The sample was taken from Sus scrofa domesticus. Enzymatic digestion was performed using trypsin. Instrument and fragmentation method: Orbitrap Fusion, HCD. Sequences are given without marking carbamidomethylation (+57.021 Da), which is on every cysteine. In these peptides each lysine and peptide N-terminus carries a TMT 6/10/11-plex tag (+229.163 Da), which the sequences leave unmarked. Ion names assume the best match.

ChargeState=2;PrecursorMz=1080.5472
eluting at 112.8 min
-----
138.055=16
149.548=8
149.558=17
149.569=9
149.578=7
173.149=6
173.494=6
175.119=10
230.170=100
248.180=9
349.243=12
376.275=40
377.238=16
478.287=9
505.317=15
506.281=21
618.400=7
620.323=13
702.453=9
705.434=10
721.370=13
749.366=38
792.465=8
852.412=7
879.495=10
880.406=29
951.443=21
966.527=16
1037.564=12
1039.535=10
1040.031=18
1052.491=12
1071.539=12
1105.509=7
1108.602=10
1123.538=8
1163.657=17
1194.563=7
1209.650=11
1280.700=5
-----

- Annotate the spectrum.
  [(230.170, "tag ion"), (349.243, "a1"), (376.275, "y1"), (377.238, "b1"), (478.287, "a2"), (505.317, "y2"), (506.281, "b2"), (618.400, "y3"), (620.323, "b3"), (705.434, "y4"), (721.370, "a4"), (749.366, "b4"), (792.465, "y5"), (852.412, "a5"), (879.495, "y6"), (880.406, "b5"), (951.443, "b6"), (966.527, "y7"), (1037.564, "y8"), (1052.491, "b7"), (1071.539, "precursor-H2O++"), (1105.509, "b8-H2O"), (1108.602, "y9"), (1194.563, "b9"), (1209.650, "y10")]

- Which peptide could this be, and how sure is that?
  FENEMATAASSSSLEK
Certainty: 0.99

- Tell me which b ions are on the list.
  b1, b2, b3, b4, b5, b6, b7 and b9.

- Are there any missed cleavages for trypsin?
  No site was missed.

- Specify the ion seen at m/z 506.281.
  Ion: b2. m/z: 506.281. Corresponds to the first 2 residues (FE), charge 1+.

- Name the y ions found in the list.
  y1, y2, y3, y4, y5, y6, y7, y8, y9 and y10.